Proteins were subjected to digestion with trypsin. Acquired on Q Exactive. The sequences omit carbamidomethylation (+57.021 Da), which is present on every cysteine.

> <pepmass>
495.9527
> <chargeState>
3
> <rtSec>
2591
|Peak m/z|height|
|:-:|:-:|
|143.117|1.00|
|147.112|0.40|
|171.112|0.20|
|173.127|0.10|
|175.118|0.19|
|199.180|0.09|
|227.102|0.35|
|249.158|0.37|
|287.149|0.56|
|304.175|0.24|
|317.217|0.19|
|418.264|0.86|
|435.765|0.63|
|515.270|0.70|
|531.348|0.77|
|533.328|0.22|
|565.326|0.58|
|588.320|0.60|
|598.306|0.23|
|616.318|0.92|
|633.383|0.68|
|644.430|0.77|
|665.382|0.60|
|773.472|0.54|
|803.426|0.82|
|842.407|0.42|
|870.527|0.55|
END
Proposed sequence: FRPNTPEIITGIK
ID confidence: 0.99
Other possibilities: none close
Modified residues: none; Chemical formula: C68H112N18O19; Explained intensity: 73%; Residues the ladder does not order: F1-R2, P3-N4, G11-I12
Fragment assignments: 147.112 (y1), 317.217 (y3), 418.264 (y4), 531.348 (y5), 644.430 (y6), 773.472 (y7), 870.527 (y8), 435.765 (y8 2+), 304.175 (b2), 515.270 (b4), 616.318 (b5), 842.407 (b7), 287.149 (b2-NH3), 598.306 (b5-H2O), 588.320 (a5), 143.117 (internal GI-CO), 171.112 (internal GI), 227.102 (internal PE)